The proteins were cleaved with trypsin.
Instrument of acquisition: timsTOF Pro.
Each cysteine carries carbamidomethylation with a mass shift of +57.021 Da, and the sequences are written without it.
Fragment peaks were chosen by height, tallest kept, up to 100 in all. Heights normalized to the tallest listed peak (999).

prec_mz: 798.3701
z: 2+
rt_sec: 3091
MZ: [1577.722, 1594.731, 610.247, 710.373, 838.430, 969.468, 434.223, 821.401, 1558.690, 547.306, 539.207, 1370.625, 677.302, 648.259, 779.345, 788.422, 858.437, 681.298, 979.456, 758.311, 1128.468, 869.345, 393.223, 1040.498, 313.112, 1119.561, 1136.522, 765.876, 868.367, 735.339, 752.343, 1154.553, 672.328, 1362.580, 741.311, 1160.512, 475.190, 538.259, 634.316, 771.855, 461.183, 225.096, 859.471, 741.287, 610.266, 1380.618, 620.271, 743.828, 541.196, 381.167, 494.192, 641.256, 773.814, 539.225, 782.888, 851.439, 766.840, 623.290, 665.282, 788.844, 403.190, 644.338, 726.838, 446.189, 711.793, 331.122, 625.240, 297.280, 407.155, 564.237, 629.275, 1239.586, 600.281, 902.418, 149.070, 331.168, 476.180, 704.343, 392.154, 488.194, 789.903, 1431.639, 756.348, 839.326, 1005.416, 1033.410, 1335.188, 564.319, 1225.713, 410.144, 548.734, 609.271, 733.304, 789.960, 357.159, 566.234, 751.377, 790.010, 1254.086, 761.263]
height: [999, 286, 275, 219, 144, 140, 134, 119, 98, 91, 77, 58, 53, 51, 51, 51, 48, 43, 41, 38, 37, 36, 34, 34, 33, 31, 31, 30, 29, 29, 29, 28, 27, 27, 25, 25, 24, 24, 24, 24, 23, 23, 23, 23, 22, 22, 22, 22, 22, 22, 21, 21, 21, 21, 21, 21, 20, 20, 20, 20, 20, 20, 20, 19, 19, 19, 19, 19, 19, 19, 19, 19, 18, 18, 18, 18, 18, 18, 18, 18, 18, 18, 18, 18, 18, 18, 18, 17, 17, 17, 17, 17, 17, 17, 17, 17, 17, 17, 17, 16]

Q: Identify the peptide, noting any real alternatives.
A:
1) QPSENAMQYLTDAK | secure, 99%

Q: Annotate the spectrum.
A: {"int(SEN-18)": 313.112, "int(SEN)": 331.122, "y4": 434.223, "b5-17": 539.207, "y5": 547.306, "b6-17": 610.247, "y12-17^2": 677.302, "y6": 710.373, "b7-17": 741.287, "b7": 758.311, "y7-17": 821.401, "y7": 838.430, "b8-18": 868.367, "b8-17": 869.345, "y8": 969.468, "y9": 1040.498, "y10-18": 1136.522, "y10": 1154.553, "y12": 1370.625}

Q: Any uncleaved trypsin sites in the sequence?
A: There are none.

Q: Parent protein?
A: E1 ubiquitin-activating enzyme (A0A8K9X8S8, Oncorhynchus mykiss), residues 730 to 743 (other genes whose proteins hold it: 22).

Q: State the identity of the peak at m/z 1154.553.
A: It is y10 at m/z 1154.553: the last 10 residues (NAMQYLTDAK), charge 1+.